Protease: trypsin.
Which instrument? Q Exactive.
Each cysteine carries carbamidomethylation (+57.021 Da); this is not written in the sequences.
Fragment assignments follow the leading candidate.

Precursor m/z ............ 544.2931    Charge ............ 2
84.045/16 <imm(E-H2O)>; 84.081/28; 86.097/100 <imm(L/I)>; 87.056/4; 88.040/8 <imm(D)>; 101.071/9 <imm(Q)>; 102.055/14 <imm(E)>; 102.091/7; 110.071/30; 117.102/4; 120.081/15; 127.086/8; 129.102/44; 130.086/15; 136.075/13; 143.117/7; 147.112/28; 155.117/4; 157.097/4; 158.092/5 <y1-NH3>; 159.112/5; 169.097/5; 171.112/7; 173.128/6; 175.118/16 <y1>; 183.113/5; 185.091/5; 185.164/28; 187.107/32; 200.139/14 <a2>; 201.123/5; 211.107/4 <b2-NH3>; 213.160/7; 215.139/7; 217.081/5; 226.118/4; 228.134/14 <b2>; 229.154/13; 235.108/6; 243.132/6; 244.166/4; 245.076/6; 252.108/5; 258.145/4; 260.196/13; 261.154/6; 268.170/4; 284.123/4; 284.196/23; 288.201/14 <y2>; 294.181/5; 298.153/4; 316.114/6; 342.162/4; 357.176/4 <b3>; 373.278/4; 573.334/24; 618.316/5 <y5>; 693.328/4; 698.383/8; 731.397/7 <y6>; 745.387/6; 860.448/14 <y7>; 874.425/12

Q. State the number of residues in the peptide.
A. The peptide is 9 residues long.

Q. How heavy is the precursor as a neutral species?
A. That works out to 1086.572 Da: (m/z − 1.00728) × 2.

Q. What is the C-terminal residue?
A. Residue: arginine (R).

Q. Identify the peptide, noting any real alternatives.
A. VQELQSDLR - 0.90 / NLEQSEVIR - 0.05
More than one sequence is compatible with the scan.

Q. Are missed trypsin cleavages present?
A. None present.